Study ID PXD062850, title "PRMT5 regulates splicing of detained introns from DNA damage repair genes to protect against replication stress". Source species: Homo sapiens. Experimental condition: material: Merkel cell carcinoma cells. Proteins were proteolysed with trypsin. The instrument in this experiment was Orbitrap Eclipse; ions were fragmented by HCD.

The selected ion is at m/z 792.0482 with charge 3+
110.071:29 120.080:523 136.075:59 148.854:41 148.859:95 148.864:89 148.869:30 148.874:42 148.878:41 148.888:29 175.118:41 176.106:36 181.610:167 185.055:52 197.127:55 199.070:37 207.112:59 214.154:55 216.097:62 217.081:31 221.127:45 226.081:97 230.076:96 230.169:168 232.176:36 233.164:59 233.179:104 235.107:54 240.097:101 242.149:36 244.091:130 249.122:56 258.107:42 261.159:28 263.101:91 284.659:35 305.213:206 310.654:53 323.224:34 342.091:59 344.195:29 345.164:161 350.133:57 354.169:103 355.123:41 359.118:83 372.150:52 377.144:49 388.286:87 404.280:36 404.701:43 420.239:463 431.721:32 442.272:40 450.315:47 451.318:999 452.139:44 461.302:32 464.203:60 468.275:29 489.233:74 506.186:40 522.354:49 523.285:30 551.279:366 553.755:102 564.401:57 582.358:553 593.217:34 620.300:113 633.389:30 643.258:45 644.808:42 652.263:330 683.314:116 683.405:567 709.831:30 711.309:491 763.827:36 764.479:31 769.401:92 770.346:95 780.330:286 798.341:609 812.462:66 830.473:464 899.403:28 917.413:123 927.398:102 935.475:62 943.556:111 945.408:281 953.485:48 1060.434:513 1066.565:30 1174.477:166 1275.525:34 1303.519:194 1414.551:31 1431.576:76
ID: (tmtpro)-DMC(cam)SFDNEQLFTMK(tmtpro) (prob. 0.99)
PTMs: a TMTpro tag on the N-terminus, carbamidomethylation on C3 and a TMTpro tag on K14
Elemental formula: C90[13C]14H162N20[15N]4O32S3
Monoisotopic mass: 2373.1300 Da
Precursor error: -3.1 ppm
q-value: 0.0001
Species: Homo sapiens
Precursor neutral mass: 2373.123 Da
Residues whose order the peaks leave open: none
Ions assigned: 451.318 [y1], 798.341 [b4], 683.405 [y3], 582.358 [y2], 120.080 [immonium F], 1060.434 [b6], 711.309 [b3], 830.473 [y4], 420.239 [b1], 551.279 [b2], 780.330 [b4-H2O], 945.408 [b5], 305.213 [intact tag], 1303.519 [b8], 1174.477 [b7], 244.091 [internal NE], 917.413 [a5], 683.314 [a3], 943.556 [y5], 927.398 [b5-H2O], 240.097 [internal EQ-H2O], 226.081 [internal NE-H2O], 230.076 [internal DN], 770.346 [a4], 263.101 [internal FD], 359.118 [internal DNE], 1431.576 [b9], 812.462 [y4-H2O], 216.097 [internal NE-CO], 207.112 [internal SF-CO], 233.164 [internal LF-CO], 350.133 [internal SFD], 249.122 [internal FT], 214.154 [internal QL-CO], 235.107 [internal SF], 372.150 [internal NEQ], 377.144 [internal FDN], 221.127 [internal FT-CO], 258.107 [internal EQ], 506.186 [internal FDNE], 242.149 [internal QL], 1275.525 [a8], 1414.551 [b9-NH3], 523.285 [a2], 261.159 [internal LF]